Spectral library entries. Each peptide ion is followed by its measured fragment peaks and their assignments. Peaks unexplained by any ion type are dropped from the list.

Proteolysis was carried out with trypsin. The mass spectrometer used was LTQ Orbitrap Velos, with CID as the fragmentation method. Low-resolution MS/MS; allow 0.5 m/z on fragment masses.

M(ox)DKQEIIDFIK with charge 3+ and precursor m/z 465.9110
318.28	19	y(5)²⁺
324.72	13	b(5)²⁺
381.09	50	b(6)²⁺
407.29	12	y(3)
522.34	45	y(4)
523.35	9	y(4) 13C
625.03	9	y(10)²⁺
635.43	100	y(5)
636.44	28	y(5) 13C
648.34	44	b(5)
649.35	12	b(5) 13C
748.49	12	y(6)
749.45	4	y(6) 13C
761.31	23	b(6)
762.38	7	b(6) 13C
How sure: confident, 99%